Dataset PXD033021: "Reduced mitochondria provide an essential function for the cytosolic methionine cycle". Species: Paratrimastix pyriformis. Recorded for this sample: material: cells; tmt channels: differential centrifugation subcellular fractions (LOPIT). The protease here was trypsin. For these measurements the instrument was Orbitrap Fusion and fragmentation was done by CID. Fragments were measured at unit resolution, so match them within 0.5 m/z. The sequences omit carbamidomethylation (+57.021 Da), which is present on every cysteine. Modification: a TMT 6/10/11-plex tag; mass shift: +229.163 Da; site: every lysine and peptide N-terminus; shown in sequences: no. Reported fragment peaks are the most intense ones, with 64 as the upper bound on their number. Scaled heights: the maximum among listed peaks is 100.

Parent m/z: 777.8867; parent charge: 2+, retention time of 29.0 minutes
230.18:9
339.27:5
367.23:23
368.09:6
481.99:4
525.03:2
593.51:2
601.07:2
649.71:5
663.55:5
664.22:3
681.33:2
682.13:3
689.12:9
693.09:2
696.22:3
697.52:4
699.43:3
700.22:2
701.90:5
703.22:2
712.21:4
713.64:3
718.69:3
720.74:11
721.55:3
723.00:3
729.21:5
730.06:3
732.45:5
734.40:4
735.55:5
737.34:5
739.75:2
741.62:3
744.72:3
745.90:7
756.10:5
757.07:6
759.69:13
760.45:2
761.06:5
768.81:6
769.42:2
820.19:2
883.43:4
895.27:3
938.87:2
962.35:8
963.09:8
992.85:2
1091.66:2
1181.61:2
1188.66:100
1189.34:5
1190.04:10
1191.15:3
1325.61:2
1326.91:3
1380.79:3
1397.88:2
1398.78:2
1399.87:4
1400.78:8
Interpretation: HPEAACATNAQR 99%
Formula: C60[13C]4H104N21[15N]O21S
Calculated mass: 1553.7572 Da
Precursor error: +1.1 ppm
Backbone bonds with an ion: 6 of 11
Protein: Phosphatidylinositol glycan anchor biosynthesis class U protein (PAPYR_446, A0ABQ8UVR3)
Species: Paratrimastix pyriformis
Order taken from the database: P2-E3, C6-N9, A10-Q11
Annotation: y11 1188.66; b1 367.23; y9 962.35; b1 13C 368.09; b5 735.55; a1 339.27; y9^2 481.99; b4 664.22; b11 1380.79; b9 1181.61; b3 593.51